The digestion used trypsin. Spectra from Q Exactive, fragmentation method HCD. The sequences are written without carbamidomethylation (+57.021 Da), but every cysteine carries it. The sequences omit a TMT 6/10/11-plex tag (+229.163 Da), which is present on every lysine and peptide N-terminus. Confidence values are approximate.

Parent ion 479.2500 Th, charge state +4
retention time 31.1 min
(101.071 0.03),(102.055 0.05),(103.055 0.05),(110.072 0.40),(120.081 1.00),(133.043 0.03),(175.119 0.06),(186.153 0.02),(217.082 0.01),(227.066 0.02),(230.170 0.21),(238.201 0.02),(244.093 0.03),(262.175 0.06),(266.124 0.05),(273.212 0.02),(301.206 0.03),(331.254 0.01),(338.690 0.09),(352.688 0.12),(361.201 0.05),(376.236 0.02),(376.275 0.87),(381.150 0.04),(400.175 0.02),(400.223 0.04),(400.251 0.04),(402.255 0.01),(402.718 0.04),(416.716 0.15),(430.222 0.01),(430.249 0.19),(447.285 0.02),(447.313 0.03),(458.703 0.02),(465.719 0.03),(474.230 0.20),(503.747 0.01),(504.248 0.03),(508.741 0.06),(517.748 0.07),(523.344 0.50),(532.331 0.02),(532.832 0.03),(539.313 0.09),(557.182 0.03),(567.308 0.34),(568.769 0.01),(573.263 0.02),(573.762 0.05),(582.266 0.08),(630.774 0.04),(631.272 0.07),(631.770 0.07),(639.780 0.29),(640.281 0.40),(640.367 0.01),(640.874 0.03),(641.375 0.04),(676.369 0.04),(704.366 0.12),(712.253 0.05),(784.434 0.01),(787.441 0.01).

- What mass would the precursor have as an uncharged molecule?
  1912.971 Da, which is the difference m/z − 1.00728 multiplied by 4.

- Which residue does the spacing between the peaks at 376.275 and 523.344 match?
  Observed 147.069, residue mass 147.068, matched to phenylalanine (F).

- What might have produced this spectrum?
  AEHHQDSEDLFK
Confidence: secure
Next best: n/a

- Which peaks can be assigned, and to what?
  376.275 (y1); 523.344 (y2); 262.175 (y2^2+); 301.206 (b1); 430.249 (b2); 567.308 (b3); 704.366 (b4); 352.688 (b4^2+); 416.716 (b5^2+); 474.230 (b6^2+); 517.748 (b7^2+); 582.266 (b8^2+); 639.780 (b9^2+); 465.719 (b6-NH3^2+); 508.741 (b7-H2O^2+); 573.263 (b8-H2O^2+); 630.774 (b9-H2O^2+); 631.272 (b9-NH3^2+); 273.212 (a1); 402.255 (a2); 539.313 (a3); 676.369 (a4); 217.082 (int. SE); 244.093 (int. QD); 266.124 (int. HQ); 381.150 (int. HQD); 101.071 (imm. Q); 102.055 (imm. E); 110.072 (imm. H); 120.081 (imm. F); 230.170 (intact tag); 631.770 (b9-NH3^2+ isotope); 640.281 (b9^2+ isotope)